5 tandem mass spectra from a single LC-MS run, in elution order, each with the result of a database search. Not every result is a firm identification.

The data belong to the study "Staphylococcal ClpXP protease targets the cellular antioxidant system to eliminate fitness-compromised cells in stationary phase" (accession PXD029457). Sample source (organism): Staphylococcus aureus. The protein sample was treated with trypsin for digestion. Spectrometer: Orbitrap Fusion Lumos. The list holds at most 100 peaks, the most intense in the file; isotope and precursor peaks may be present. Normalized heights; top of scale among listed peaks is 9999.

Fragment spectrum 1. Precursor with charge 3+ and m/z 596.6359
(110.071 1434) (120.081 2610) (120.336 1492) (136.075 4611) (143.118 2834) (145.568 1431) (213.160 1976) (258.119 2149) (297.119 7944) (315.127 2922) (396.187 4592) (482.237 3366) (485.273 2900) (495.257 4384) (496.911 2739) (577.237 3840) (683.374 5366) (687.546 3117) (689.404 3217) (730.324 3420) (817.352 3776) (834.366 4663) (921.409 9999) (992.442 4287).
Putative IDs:
1. EGQVVIGLASSGIHSNGY (fairly confident)
Precursor mass error: +0.5 ppm | Taxon: Staphylococcus aureus | Observed mass: 1786.886 Da
Annotation: immonium H (110.071), immonium Y (136.075), int. VI (213.160), b3-H2O (297.119), b3 (315.127), b4-H2O (396.187), b5-H2O (495.257), y5 (577.237), b7 (683.374), y7-NH3 (730.324), y8-NH3 (817.352), y8 (834.366), y9 (921.409), y10 (992.442)

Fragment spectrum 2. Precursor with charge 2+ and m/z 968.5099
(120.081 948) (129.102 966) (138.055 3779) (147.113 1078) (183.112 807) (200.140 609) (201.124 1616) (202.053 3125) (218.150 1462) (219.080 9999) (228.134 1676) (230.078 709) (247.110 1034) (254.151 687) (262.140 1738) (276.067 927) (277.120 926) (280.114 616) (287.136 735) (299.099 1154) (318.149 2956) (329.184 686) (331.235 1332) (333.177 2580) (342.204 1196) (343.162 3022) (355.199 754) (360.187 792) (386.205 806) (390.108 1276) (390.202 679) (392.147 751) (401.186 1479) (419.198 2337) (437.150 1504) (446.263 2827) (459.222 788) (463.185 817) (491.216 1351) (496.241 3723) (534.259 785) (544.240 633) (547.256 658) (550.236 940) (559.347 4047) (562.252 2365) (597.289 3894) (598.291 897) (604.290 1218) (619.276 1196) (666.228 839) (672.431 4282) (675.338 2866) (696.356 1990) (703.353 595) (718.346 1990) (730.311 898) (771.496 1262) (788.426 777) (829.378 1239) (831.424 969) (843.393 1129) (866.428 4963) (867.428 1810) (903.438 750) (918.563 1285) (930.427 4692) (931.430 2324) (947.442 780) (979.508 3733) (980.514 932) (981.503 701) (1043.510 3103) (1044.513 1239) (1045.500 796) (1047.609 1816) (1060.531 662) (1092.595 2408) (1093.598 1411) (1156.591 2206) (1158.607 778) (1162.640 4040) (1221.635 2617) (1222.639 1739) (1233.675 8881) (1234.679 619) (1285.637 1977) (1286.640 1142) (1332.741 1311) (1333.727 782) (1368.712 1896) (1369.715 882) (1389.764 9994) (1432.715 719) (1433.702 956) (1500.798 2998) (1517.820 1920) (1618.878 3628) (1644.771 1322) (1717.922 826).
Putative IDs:
1. AM[Oxidation]VTQGVADEFVIIDIAK (confident)
Precursor mass error: +1.5 ppm | Taxon: Staphylococcus aureus | Observed mass: 1935.005 Da
Annotation: immonium F (120.081), y1-H2O (129.102), y1 (147.113), y2-H2O (200.140), y2-NH3 (201.124), y2 (218.150), b2 (219.080), int. GVA (228.134), int. M[Oxidation]V (247.110), b3-CH4SO (254.151), int. EF (277.120), int. TQG (287.136), b3 (318.149), int. VTQ (329.184), y3 (331.235), int. IID (342.204), int. GVAD (343.162), b4-CH4SO (355.199), int. VTQG (386.205), int. DEF (392.147), b4-H2O (401.186), b4 (419.198), y4 (446.263), int. ADEF (463.185), int. DEFV (491.216), b5 (547.256), y5 (559.347), y6 (672.431), b7 (703.353), y7 (771.496), y8 (918.563), y9 (1047.609), y10 (1162.640), y11 (1233.675), y11+i (1234.679), y12 (1332.741), y13 (1389.764), y14-NH3 (1500.798), y14 (1517.820), y15 (1618.878), y16 (1717.922)

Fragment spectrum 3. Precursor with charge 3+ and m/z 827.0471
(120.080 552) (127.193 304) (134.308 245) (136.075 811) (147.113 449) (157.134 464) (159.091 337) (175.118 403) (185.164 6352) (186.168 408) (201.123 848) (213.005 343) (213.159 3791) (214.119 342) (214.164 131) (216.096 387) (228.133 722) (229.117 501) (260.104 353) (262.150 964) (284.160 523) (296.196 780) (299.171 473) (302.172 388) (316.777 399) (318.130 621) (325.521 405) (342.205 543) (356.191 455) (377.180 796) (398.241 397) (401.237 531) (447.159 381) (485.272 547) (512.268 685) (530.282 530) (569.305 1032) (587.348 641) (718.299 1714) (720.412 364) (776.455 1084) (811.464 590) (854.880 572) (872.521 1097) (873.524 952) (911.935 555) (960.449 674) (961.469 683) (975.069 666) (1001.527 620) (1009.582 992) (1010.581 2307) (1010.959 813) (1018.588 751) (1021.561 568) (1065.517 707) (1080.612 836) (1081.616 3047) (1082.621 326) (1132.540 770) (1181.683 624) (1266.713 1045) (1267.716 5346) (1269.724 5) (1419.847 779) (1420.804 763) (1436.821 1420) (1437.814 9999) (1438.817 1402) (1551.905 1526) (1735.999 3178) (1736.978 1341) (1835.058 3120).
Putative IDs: not identified
Observed mass: 2478.119 Da

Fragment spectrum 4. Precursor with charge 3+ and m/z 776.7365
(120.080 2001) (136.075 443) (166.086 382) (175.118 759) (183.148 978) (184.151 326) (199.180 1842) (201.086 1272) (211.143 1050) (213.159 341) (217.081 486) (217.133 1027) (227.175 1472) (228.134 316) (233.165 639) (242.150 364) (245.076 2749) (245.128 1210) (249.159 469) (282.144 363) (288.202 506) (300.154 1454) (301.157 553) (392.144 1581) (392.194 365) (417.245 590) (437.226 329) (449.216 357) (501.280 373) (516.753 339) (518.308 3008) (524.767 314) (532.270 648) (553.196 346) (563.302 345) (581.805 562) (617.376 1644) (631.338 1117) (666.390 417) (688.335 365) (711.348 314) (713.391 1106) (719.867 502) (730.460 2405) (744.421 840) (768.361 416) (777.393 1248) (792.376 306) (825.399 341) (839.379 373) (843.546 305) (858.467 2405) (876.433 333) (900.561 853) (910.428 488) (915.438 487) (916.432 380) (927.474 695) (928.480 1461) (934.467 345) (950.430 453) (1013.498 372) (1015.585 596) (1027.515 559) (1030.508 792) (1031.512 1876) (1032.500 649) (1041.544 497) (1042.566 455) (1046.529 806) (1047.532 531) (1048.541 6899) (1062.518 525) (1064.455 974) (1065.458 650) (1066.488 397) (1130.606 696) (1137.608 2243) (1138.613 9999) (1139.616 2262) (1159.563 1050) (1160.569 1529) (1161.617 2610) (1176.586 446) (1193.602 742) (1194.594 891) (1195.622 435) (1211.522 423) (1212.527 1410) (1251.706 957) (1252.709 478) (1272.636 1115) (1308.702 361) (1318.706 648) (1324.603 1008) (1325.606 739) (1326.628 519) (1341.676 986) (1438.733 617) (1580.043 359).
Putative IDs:
1. QYYDIGVAVSTDDGLLVPFVR isolated at M+1 (confident)
Taxon: Staphylococcus aureus | Observed mass: 2327.188 Da (M+1 peak)
Annotation: immonium F (120.080), immonium Y (136.075), y1 (175.118), y4-NH3 (501.280), y4 (518.308), b4-NH3 (553.196), y5 (617.376), y6 (730.460), b7 (839.379), y7 (843.546), y8 (900.561), b8 (910.428), y18-NH3²⁺ (928.480), y9 (1015.585), y10 (1130.606), y12 (1318.706)

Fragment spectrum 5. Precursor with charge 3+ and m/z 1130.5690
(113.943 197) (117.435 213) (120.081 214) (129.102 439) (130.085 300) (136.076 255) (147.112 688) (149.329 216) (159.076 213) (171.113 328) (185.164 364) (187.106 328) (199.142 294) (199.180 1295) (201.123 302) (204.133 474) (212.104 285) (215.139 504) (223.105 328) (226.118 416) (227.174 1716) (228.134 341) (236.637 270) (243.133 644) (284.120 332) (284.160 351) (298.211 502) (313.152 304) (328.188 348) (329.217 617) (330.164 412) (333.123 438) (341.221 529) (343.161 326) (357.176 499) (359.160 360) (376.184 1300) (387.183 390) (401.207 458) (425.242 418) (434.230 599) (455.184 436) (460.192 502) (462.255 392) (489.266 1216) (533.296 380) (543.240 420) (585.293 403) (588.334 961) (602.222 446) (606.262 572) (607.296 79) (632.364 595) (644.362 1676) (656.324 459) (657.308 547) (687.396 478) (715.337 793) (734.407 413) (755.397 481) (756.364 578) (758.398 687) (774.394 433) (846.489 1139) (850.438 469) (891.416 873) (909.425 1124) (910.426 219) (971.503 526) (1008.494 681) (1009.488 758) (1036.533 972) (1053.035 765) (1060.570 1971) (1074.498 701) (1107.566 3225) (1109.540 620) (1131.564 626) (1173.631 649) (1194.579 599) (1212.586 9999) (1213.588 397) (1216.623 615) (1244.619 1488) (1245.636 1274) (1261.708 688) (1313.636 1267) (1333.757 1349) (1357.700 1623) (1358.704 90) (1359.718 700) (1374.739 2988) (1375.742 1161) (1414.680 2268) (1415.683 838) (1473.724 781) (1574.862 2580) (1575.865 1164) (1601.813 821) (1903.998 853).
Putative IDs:
1. ILASETC[Carbamidomethyl]AIDVLGAEFVQDIHAGEYVVINDK (fairly confident)
Precursor mass error: -0.3 ppm | Taxon: Staphylococcus aureus | Observed mass: 3388.685 Da
Annotation: immonium F (120.081), y1-H2O (129.102), y1-NH3 (130.085), immonium Y (136.076), y1 (147.112), a2 (199.180), b2 (227.174), b3 (298.211), int. IDV (328.188), int. TC[Carbamidomethyl]A (333.123), int. VQD (343.161), int. QDI (357.176), y3-NH3 (359.160), y3 (376.184), y4 (489.266), y5 (588.334), y6 (687.396), y15²⁺ (850.438), y9 (1036.533), b10 (1074.498), y10 (1107.566), y11 (1244.619), y12 (1357.700), y12+i (1358.704)